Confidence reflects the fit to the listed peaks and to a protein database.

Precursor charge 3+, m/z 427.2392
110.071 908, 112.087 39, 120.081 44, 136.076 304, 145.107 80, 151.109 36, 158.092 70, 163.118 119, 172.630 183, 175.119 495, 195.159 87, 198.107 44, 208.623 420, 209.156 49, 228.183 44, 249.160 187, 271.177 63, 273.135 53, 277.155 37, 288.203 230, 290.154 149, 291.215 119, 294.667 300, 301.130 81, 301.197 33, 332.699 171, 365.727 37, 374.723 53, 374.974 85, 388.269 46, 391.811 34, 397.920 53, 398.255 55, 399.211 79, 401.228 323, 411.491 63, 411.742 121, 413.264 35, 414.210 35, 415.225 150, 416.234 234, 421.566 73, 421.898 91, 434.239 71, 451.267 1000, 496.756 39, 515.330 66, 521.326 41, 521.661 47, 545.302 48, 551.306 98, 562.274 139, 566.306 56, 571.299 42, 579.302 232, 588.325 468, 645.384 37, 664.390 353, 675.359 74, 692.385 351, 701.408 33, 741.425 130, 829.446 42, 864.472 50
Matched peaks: 175.119 -> y1; 288.203 -> y2; 451.267 -> y3; 588.325 -> y4; 294.667 -> y4^2; 701.408 -> y5; 864.472 -> y6; 151.109 -> b1^2; 416.234 -> b2; 208.623 -> b2^2; 579.302 -> b3; 290.154 -> b3^2; 692.385 -> b4; 829.446 -> b5; 415.225 -> b5^2; 496.756 -> b6^2; 158.092 -> y1-NH3; 271.177 -> y2-NH3; 434.239 -> y3-NH3; 571.299 -> y4-NH3; 399.211 -> b2-NH3; 562.274 -> b3-NH3; 675.359 -> b4-NH3; 551.306 -> a3; 664.390 -> a4; 421.566 -> parent-NH3^3; 249.160 -> internal YL-CO; 273.135 -> internal HY-CO; 277.155 -> internal YL; 301.130 -> internal HY; 110.071 -> immonium H; 112.087 -> immonium R-NH3; 136.076 -> immonium Y; 421.898 -> parent-NH3^3 iso1
Match: (+144.10)-RDYLHYIR, 0.99
Chemical formula: C56[13C]3H90N17[15N]O14
Calculated mass: 1278.6955 Da
Matched intensity: 75%
Backbone bonds with an ion: 7 of 7
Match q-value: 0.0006
From protein: Small ribosomal subunit protein uS17 (RPS11, P62280)
Residues: 90-97
Neutral mass: 1278.696 Da
Residues the ladder does not order: none

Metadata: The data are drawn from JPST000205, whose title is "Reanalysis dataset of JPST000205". Organism(s): Homo sapiens. Cleaved with trypsin. The spectra were recorded on LTQ Orbitrap Velos.